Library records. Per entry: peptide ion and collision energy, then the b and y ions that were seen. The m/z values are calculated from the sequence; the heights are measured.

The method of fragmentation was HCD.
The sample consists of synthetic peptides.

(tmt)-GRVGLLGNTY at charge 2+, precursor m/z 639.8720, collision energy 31
182.081 31 y1
283.129 64 y2
287.192 4 b1
356.737 13 b5++
397.172 5 y3
413.279 30 b6++
441.790 20 b7++
443.293 10 b2
498.811 100 b8++
542.361 5 b3
549.335 96 b9++
567.277 7 y5
599.383 7 b4
712.467 20 b5
825.551 24 b6
882.572 23 b7
996.615 49 b8
1097.663 5 b9

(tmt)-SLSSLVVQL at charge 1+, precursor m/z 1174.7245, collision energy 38
260.160 2 y2
317.202 33 b1
359.229 1 y3
430.286 27 b2
517.318 37 b3
604.350 100 b4
717.434 94 b5
816.503 56 b6
915.571 12 b7
1043.630 2 b8

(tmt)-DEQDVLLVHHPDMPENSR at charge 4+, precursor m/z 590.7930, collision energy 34
175.119 3 y1
262.151 2 y2
345.197 7 b1
376.194 7 y3
473.208 6 y8++
474.240 16 b2
477.898 1 y12+++
505.237 4 y4
515.593 2 y13+++
541.738 18 y9++
543.281 3 b12+++
602.289 38 y5
610.267 14 y10++
639.848 2 b9++
659.802 8 y11++
708.378 2 b10++
716.344 24 y12++
717.325 100 b4
733.330 23 y6
772.886 20 y13++
814.418 2 b12++
816.394 26 b5
822.420 2 y14++
848.357 4 y7
879.938 2 b13++
929.478 9 b6
945.409 49 y8
1042.562 2 b7
1082.468 11 y9
1141.630 2 b8
1219.527 2 y10